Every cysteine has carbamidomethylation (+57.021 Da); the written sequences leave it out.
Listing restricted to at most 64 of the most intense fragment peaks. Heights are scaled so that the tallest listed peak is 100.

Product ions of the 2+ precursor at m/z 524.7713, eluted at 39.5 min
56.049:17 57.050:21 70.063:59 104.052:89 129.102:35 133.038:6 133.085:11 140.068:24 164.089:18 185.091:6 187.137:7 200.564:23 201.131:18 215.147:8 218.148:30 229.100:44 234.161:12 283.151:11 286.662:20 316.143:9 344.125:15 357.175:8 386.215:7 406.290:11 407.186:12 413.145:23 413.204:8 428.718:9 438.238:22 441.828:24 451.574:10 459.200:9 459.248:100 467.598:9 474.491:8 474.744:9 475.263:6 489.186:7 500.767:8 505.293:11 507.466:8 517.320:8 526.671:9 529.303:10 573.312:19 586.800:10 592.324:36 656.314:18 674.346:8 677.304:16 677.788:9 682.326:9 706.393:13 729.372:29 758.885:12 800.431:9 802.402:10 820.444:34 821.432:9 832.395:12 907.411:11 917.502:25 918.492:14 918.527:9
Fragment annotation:
y2 +AK 218.148
y5 +SVT 505.293
y6 +S 592.324
y8 +DI 820.444
y9 +P 917.502
y9(2+) 459.248
b2 +MP 229.100
b3 +D 344.125
y1-H2O 129.102
immonium P 70.063
immonium M 104.052
Suggested sequence: MPDISSVTAK
Estimated confidence: 99%
Runners-up: none
Modifications: none | Formula: C44H77N11O16S | Monoisotopic mass: 1047.5270 Da | Backbone bonds with an ion: 6 of 9 | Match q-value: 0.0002 | From protein: Nascent polypeptide-associated complex subunit alpha-like protein 2 (L484_002597, W9RT39) | Observed mass: 1047.528 Da | Order not shown by the fragments: S6-T8, A9-K10

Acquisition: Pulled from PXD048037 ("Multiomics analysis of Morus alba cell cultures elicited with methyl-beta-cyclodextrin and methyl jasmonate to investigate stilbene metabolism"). Organism: Morus alba. Experimental condition: material: suspension culture cells; extract: total protein, phenol extraction, tryptic digest. Protein digestion was performed with trypsin. The peptide ions were fragmented by CID; the mass spectrometer was 6550 iFunnel Q-TOF LC/MS.